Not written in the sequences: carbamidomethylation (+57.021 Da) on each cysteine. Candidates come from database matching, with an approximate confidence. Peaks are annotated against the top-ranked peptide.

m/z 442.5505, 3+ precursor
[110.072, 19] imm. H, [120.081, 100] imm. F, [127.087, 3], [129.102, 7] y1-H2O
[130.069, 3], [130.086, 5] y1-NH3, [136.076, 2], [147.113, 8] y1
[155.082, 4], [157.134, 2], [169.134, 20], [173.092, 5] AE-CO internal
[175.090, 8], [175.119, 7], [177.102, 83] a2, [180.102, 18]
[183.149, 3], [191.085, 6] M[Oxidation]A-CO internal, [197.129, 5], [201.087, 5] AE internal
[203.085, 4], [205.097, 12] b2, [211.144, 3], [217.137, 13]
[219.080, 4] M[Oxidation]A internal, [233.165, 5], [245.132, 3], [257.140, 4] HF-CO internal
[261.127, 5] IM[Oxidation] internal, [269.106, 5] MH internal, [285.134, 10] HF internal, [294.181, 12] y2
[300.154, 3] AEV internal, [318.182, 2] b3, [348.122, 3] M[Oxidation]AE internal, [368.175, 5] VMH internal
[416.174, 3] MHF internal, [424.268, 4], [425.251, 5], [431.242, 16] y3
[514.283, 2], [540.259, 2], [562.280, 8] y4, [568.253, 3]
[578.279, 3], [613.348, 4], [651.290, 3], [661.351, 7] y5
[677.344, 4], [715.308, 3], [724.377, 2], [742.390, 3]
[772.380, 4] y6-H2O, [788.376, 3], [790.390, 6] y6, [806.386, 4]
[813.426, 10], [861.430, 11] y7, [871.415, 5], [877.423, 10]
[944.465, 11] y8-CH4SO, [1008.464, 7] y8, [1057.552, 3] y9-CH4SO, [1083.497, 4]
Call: GFIM[Oxidation]AEVMHFK (more likely than not); alternatively GFIMAEVM[Oxidation]HFK (less likely)
Measured neutral mass: 1324.630 Da

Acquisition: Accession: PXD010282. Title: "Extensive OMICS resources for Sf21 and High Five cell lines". The study covers Spodoptera frugiperda and Trichoplusia ni. Experimental condition: strain: Sf21; material: cells; extract: tryptic peptides, high pH reversed-phase prefractionated; method: MaxQuant Andromeda peak list, HCD FTMS. enzyme=trypsin. The peak lists were processed by MaxQuant, which moves fragments of known charge to their 1+ m/z.